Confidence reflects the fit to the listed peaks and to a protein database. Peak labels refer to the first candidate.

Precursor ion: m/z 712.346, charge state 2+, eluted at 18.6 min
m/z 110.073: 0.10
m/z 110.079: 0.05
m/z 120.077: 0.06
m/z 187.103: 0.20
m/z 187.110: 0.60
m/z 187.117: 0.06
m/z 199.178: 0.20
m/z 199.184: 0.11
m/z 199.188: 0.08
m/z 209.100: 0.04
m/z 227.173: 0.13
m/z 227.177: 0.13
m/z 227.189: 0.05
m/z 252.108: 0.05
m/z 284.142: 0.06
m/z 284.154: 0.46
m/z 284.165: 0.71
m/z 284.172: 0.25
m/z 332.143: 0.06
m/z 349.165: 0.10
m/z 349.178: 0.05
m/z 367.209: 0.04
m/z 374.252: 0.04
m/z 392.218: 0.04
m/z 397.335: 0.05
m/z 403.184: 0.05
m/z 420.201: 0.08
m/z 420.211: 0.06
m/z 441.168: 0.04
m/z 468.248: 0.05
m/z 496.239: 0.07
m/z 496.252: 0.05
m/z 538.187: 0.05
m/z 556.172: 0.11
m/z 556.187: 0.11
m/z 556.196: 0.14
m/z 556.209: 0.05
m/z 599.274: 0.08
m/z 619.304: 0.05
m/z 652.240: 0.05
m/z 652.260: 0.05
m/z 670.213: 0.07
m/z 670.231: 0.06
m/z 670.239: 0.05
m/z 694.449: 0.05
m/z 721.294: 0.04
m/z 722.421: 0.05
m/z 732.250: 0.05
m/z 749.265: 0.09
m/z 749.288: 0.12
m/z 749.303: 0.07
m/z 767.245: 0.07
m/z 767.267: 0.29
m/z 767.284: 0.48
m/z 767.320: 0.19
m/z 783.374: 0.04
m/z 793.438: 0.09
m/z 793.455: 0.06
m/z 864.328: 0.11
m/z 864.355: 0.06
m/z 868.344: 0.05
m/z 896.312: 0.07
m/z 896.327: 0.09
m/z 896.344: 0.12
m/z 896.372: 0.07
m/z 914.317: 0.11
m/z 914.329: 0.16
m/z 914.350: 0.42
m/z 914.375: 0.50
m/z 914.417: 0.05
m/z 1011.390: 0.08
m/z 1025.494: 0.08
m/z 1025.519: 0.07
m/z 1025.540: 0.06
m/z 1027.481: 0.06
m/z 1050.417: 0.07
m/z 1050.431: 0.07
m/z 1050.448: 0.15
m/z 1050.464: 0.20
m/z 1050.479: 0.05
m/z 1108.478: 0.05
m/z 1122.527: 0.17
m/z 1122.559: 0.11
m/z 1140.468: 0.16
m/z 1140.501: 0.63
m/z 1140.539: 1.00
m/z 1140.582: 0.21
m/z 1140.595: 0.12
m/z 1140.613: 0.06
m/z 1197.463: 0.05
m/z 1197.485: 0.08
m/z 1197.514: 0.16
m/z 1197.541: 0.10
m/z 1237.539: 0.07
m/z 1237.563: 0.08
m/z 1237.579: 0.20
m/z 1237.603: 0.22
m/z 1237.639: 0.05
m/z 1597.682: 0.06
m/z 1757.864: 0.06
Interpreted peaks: 110.073: imm H | 187.110: y2 | 199.178: a2 | 227.177: b2 | 284.165: y3 | 349.165: internal PNH | 374.252: b3 | 420.201: internal PNHA | 496.239: internal FPNH | 599.274: y11^2 | 619.304: b11^2 | 652.260: internal PNHACE | 722.421: b6 | 793.438: b7 | 1025.494: b9 | 1050.431: y10 | 1122.527: b10-H2O | 1140.501: b10 | 1197.485: y11 | 1237.563: b11
Leading candidate: IIFPNHACEDPPA - 99%
PTMs: none; Matched intensity: 27%; Bonds covered: 7 of 12; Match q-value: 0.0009; Measured neutral mass: 1422.677 Da

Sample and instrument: Sample species: Homo sapiens. Conditions of this sample: run type: fraction series; strain: IHW09063; material: HLA-homozygous B lymphoblastoid cells; medium: RPMI with 15% fetal bovine serum and sodium pyruvate; extract: HLA-DQ-bound peptides (SPVL3 antibody affinity eluate); fraction: RP-HPLC fraction 20. No protease digestion was performed before the peptides were measured. Recorded on TripleTOF 5600.